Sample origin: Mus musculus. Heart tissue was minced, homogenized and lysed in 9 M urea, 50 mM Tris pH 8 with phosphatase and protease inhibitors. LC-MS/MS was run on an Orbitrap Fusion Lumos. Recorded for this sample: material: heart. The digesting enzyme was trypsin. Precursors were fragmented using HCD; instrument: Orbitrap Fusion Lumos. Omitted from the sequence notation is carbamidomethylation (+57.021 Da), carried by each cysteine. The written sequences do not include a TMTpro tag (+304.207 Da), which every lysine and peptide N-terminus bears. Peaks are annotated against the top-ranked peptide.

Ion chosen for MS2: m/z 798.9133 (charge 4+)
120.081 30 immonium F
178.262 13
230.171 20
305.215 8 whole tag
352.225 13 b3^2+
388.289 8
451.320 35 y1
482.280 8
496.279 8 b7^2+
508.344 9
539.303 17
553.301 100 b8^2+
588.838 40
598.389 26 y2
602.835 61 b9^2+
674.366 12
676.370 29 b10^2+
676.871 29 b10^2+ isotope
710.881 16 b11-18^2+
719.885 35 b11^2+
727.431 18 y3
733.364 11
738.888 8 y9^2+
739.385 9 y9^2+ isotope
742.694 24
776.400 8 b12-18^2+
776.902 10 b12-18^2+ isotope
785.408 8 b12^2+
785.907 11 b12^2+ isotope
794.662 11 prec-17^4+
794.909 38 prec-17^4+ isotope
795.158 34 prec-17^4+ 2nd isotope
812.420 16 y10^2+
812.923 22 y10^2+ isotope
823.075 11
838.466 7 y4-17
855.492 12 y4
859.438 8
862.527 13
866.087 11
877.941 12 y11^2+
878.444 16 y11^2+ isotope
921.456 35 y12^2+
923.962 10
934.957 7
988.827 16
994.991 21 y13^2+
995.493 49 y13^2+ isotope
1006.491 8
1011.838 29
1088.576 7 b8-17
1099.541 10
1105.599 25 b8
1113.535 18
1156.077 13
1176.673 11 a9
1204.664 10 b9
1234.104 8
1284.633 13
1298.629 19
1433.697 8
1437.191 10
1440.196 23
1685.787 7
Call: RIEGGSSNVFSMFEQTQIQEFK with a sodium ion in place of a proton (+21.982 Da); the site is not settled [90%]
Neutral mass: 3191.624 Da